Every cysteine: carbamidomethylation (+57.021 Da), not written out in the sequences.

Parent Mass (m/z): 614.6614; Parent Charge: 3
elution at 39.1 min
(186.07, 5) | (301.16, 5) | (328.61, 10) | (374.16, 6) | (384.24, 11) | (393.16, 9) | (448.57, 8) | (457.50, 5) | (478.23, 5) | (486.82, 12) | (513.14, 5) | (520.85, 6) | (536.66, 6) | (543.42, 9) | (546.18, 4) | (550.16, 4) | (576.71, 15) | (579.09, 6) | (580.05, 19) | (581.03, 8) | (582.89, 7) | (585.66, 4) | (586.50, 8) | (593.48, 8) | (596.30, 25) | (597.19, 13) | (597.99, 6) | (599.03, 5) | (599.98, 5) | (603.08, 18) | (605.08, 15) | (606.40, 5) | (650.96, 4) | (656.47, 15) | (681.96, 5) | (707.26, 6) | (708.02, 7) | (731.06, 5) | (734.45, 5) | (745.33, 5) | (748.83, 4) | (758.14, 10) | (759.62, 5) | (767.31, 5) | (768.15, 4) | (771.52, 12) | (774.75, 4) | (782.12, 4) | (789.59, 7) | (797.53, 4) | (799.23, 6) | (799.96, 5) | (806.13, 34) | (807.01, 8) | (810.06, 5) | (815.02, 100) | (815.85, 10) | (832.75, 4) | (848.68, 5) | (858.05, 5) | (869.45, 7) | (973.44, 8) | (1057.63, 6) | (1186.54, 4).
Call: NVNTLKEEEEPVKGQK
Probability correct: 99%
Close rivals: none close
Chemical formula: C78H132N22O29 | Calculated monoisotopic mass: 1840.9531 Da | Precursor error: +5.1 ppm | Share of listed intensity explained: 38% | Cleavages seen: 6 of 15 | Neutral mass: 1840.962 Da | Order not fixed by the main ion series: T4-L5, K6-E9, P11-K16
Ion assignments:
(186.07, 5) (a2) | (301.16, 5) (unassigned) | (328.61, 10) (y6++) | (374.16, 6) (unassigned) | (384.24, 11) (unassigned) | (393.16, 9) (y7++) | (448.57, 8) (unassigned) | (457.50, 5) (unassigned) | (478.23, 5) (unassigned) | (486.82, 12) (unassigned) | (513.14, 5) (unassigned) | (520.85, 6) (unassigned) | (536.66, 6) (unassigned) | (543.42, 9) (unassigned) | (546.18, 4) (unassigned) | (550.16, 4) (unassigned) | (576.71, 15) (y15+++) | (579.09, 6) (unassigned) | (580.05, 19) (unassigned) | (581.03, 8) (unassigned) | (582.89, 7) (unassigned) | (585.66, 4) (unassigned) | (586.50, 8) (unassigned) | (593.48, 8) (unassigned) | (596.30, 25) (unassigned) | (597.19, 13) (unassigned) | (597.99, 6) (unassigned) | (599.03, 5) (unassigned) | (599.98, 5) (unassigned) | (603.08, 18) (unassigned) | (605.08, 15) (unassigned) | (606.40, 5) (unassigned) | (650.96, 4) (y11++) | (656.47, 15) (y6) | (681.96, 5) (unassigned) | (707.26, 6) (unassigned) | (708.02, 7) (unassigned) | (731.06, 5) (unassigned) | (734.45, 5) (unassigned) | (745.33, 5) (unassigned) | (748.83, 4) (unassigned) | (758.14, 10) (y13++) | (759.62, 5) (unassigned) | (767.31, 5) (unassigned) | (768.15, 4) (unassigned) | (771.52, 12) (a7) | (774.75, 4) (unassigned) | (782.12, 4) (unassigned) | (789.59, 7) (unassigned) | (797.53, 4) (unassigned) | (799.23, 6) (unassigned) | (799.96, 5) (unassigned) | (806.13, 34) (y14-H2O++) | (807.01, 8) (unassigned) | (810.06, 5) (unassigned) | (815.02, 100) (y14++) | (815.85, 10) (unassigned) | (832.75, 4) (unassigned) | (848.68, 5) (unassigned) | (858.05, 5) (unassigned) | (869.45, 7) (unassigned) | (973.44, 8) (unassigned) | (1057.63, 6) (b9) | (1186.54, 4) (b10).

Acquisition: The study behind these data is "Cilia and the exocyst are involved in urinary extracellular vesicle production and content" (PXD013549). The biological material was derived from Canis lupus familiaris. Proteins were proteolysed with trypsin. Instrument: LTQ Orbitrap Elite. MS2 resolution: low (0.5 m/z tolerance).